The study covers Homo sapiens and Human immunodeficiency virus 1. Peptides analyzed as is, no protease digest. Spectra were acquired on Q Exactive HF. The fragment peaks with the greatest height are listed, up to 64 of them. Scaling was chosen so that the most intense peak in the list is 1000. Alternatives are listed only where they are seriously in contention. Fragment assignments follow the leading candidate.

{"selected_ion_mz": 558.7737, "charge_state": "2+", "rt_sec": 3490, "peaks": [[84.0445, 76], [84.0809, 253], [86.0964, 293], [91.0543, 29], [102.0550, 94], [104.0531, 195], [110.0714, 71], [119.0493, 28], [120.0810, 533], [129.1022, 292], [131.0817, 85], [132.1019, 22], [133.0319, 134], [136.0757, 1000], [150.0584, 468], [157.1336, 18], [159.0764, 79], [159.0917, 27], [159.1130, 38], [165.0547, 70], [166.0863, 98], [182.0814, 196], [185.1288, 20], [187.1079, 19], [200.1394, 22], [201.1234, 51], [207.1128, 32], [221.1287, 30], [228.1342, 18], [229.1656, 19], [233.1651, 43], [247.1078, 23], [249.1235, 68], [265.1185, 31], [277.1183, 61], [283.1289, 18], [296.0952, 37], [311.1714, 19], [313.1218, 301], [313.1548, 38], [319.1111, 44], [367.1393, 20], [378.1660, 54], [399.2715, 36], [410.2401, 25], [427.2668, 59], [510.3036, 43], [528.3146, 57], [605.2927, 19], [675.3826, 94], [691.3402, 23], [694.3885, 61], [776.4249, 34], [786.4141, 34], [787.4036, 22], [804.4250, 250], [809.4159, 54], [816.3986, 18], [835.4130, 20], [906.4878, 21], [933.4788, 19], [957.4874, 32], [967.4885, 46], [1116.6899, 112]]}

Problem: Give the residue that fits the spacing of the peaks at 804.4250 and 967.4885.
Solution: The two peaks differ by 163.0635; this matches tyrosine (Y), residue mass 163.0633.

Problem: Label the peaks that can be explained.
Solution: 150.0584: y1 +M, 313.1218: y2 +Y, 200.1394: b2 +KA, 427.2668: b4 +NI, 528.3146: b5 +T, 675.3826: b6 +F, 804.4250: b7 +E, 967.4885: b8 +Y, 410.2401: b4-NH3, 510.3036: b5-H2O, 786.4141: b7-H2O, 787.4036: b7-NH3, 399.2715: a4, 776.4249: a7, 221.1287: int. TF-CO, 228.1342: int. NI, 249.1235: int. TF, 277.1183: int. FE, 378.1660: int. TFE, 84.0445: immonium E-H2O, 84.0809: immonium K-NH3, 86.0964: immonium L/I, 102.0550: immonium E, 104.0531: immonium M, 120.0810: immonium F, 136.0757: immonium Y

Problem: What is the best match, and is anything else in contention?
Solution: KANITFEYM
Probability correct: 99%

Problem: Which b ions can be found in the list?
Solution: b2, b4, b5, b6, b7 and b8.

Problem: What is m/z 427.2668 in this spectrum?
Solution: m/z 427.2668, ion b4, the first 4 residues (KANI), charge 1+.